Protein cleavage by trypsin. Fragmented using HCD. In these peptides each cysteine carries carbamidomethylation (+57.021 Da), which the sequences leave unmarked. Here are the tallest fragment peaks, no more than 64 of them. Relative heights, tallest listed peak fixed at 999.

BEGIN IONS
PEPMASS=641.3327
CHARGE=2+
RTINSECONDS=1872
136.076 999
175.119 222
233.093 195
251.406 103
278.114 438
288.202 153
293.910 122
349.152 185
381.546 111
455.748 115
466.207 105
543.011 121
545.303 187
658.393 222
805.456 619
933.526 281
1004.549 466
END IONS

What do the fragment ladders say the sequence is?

Converting the precursor at m/z 641.3327 (2+) to neutral mass gives 1280.651 Da.

y series, read from the C-terminus, beginning at water plus a proton (19.018):
y1 175.119: +156.101 = R
y2 288.202: +113.083 = L/I
y4 545.303: +257.101 = tentatively A + W, or C(+57.02) + P, or E + Q, order unknown
y5 658.393: +113.090 = L/I
y6 805.456: +147.063 = F
y8 1004.549: +199.093 = tentatively A + Q, order unknown
Mass difference, last y ion to MH+: 277.11 = tentatively N + Y, order unknown

The b-ion series, read from the N-terminus, with a start of 1.007 (one proton):
b2 278.114: +277.107 = tentatively N + Y, order unknown
b3 349.152: +71.038 = A

Given the precursor mass, the b ion at 349.152 and the y ion at 805.456 break bonds that are 128.06 apart: Q

What the steps support is [gap 277.107]AQFL[gap 257.101]LR; they leave the rest open. Read L as L or I.

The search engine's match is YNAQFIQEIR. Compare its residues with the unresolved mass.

277.107: YN, 277.106 by calculation
257.101: QE, 257.101 by calculation
Total: 1280.651 Da calculated, 1280.651 Da from the precursor.

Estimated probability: 99%
Assigned peaks:
Imm-Y 136.076
y1 175.119
b2 278.114
y2 288.202
b3 349.152
y4 545.303
y5 658.393
y6 805.456
y8 1004.549